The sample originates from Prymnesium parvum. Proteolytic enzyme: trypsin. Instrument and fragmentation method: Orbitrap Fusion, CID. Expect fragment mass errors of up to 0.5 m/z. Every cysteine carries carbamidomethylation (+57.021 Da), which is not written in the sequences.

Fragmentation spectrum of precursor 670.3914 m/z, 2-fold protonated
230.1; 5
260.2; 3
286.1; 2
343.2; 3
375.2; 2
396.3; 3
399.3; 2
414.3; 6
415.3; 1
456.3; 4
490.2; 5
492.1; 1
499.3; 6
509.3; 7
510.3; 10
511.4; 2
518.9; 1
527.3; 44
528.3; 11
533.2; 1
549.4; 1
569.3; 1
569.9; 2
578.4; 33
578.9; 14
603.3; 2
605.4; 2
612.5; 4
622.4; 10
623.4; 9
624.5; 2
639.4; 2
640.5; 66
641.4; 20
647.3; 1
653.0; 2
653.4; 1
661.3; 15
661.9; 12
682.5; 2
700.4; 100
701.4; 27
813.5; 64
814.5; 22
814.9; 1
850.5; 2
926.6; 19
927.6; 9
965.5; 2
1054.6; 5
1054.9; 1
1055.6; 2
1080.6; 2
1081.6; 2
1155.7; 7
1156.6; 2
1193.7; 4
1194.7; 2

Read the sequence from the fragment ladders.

For the precursor at m/z 670.3914 in charge state 2+, the neutral mass is 1338.768 Da.

y series (read from the C-terminus; start 19.018, water plus a proton):
y2 260.2: +241.2 = a mass that would fit K/Q + L/I
y3 375.2: +115.0 = D
y4 490.2: +115.0 = D
y5 603.3: +113.1 = L/I
y6 700.4: +97.1 = P
y7 813.5: +113.1 = L/I
y8 926.6: +113.1 = L/I
y9 1054.6: +128.0 = K/Q
y10 1155.7: +101.1 = T
Remainder from the last y ion to MH+: 184.1 = a mass that would fit A + L/I, or P + S

b ladder, read from the N-terminal end, beginning with a proton (1.007):
b(n) 286.1: +285.1 = a mass that would fit E + R, or V + W
b(n) 414.3: +128.2 = K/Q
b(n) 527.3: +113.0 = L/I
b(n) 640.5: +113.2 = L/I
b(n) 1080.6: +440.1 = a stretch of undetermined residues
b(n) 1193.7: +113.1 = L/I
Last b ion to whole peptide (MH+, less water): 128.1 = K/Q

Partial sequence: {184.1}T(K/Q)LLPLDDL(K/Q). I and L are not distinguished.

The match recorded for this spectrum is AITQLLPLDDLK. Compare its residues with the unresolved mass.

The gap of 184.1 is AI, calculated 184.121.
Total: 1338.776 Da calculated, 1338.768 Da from the precursor.

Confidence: 0.99
Matched peaks:
260.2,y(2)+
286.1,b(3)+
375.2,y(3)+
396.3,b(4)-H2O+
414.3,b(4)+
415.3,b(4)+ iso1
490.2,y(4)+
499.3,a(5)+
509.3,b(5)-H2O+
510.3,b(5)-NH3+
511.4,b(5)-NH3+ iso1
527.3,b(5)+
528.3,b(5)+ iso1
578.4,y(10)++
603.3,y(5)+
612.5,a(6)+
622.4,b(6)-H2O+
640.5,b(6)+
641.4,b(6)+ iso1
661.3,parent-H2O++
700.4,y(6)+
701.4,y(6)+ iso1
813.5,y(7)+
814.5,y(7)+ iso1
926.6,y(8)+
927.6,y(8)+ iso1
1054.6,y(9)+
1080.6,b(10)+
1081.6,b(10)+ iso1
1155.7,y(10)+
1156.6,y(10)+ iso1
1193.7,b(11)+
1194.7,b(11)+ iso1